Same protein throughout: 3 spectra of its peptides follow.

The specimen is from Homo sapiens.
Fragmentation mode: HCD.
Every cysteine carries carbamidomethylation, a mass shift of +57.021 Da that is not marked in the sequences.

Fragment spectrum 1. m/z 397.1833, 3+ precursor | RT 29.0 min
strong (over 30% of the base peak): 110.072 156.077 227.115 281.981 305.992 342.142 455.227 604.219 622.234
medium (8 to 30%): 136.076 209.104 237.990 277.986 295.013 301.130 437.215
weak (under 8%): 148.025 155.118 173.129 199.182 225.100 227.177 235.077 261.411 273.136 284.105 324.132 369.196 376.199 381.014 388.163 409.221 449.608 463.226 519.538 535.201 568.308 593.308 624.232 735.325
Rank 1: YHSM[Oxidation]SLLDAH (prob. 0.99)
Ion assignments:
- 156.077: y1
- 455.227: y4
- 227.115: y2
- 110.072: imm(H)
- 342.142: y3
- 622.234: b5
- 604.219: b5-H2O
- 301.130: b2
- 437.215: y4-H2O
- 209.104: y2-H2O
- 136.076: imm(Y)
- 388.163: b3
- 324.132: y3-H2O
- 735.325: b6
- 568.308: y5
- 199.182: int. LL-CO
- 273.136: a2
- 227.177: int. LL
- 535.201: b4
- 235.077: int. SM[Oxidation]
- 225.100: int. HS

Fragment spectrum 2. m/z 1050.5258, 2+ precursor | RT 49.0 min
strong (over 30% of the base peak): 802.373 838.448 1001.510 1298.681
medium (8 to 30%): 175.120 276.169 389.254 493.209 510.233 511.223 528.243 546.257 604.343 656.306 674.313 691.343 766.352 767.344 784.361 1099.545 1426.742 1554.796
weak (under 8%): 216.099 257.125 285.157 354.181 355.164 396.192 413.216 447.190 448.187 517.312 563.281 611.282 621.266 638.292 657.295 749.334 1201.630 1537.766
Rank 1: SSSQGVQQPSIYSFSQITR (prob. 0.99)
Ion assignments:
- 1298.681: y11
- 802.373: b8
- 1001.510: y8
- 838.448: y7
- 604.343: y5
- 546.257: b6
- 784.361: b8-H2O
- 1426.742: y12
- 276.169: y2
- 1554.796: y13
- 674.313: b7
- 528.243: b6-H2O
- 389.254: y3
- 656.306: b7-H2O
- 1099.545: b11
- 175.120: y1
- 257.125: int. QQ
- 1201.630: y10
- 216.099: int. SQ
- 517.312: y4
- 413.216: int. QGVQ
- 285.157: int. QGV
- 447.190: b5
- 354.181: int. QQP
- 1537.766: y13-NH3

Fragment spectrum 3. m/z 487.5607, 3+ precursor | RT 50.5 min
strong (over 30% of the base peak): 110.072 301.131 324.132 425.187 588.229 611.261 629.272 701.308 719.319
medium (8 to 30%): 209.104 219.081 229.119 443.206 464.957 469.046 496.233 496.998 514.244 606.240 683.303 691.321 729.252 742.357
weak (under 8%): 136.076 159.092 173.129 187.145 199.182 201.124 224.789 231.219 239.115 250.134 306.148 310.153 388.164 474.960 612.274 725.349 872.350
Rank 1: YHSMSLLDAHTW (prob. 0.99)
Ion assignments:
- 629.272: y5
- 719.319: b6
- 701.308: b6-H2O
- 611.261: y5-H2O
- 110.072: imm(H)
- 324.132: int. DAH
- 301.131: b2
- 588.229: b5-H2O
- 742.357: y6
- 443.206: y3
- 606.240: b5
- 496.233: y4-H2O
- 514.244: y4
- 209.104: int. AH
- 219.081: int. SM
- 229.119: int. LD
- 239.115: int. HT
- 306.148: y2
- 388.164: b3
- 201.124: int. SL
- 173.129: int. SL-CO
- 310.153: int. AHT
- 136.076: imm(Y)
- 159.092: imm(W)

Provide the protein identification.
Dual specificity protein phosphatase 21 (DUSP21, Q9H596).

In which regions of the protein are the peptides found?
SSSQGVQQPSIYSFSQITR (9-27), YHSMSLLDAH (124-133), YHSMSLLDAHTW (124-135).

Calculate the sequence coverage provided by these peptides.
The sequence coverage is 31 of 190 residues, equal to 16%.